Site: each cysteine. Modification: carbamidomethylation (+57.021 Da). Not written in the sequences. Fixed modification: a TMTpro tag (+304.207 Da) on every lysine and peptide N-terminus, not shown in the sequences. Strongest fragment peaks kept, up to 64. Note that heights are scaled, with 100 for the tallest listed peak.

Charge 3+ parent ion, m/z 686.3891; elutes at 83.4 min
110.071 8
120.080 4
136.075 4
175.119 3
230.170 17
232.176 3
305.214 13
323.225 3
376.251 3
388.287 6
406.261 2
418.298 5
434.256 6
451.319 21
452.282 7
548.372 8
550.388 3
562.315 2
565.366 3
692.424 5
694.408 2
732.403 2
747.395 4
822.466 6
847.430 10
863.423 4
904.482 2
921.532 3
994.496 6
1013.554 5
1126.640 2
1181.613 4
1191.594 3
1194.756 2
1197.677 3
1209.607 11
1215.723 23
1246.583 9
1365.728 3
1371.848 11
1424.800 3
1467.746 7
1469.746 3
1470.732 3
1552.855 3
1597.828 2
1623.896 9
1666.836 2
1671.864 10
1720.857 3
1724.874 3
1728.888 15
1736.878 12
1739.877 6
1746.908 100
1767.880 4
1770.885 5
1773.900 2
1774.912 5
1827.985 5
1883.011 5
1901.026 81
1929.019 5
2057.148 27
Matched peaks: 451.319 is y1, 692.424 is y4, 1013.554 is y7, 1126.640 is y8, 1197.677 is y9, 1424.800 is y12, 1552.855 is y14, 1623.896 is y15, 434.256 is b1, 562.315 is b3, 747.395 is b6, 1365.728 is b12, 406.261 is a1, 2057.148 is p, 305.214 is whole tag
Best match: EAGAGGLAIAVEGPSK and a sodium ion in place of a proton (+21.982 Da), position not fixed by the fragments
How sure: 0.40

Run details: The material is from Mus musculus. Proteins were cut into peptides with trypsin. Recorded on Orbitrap Fusion Lumos.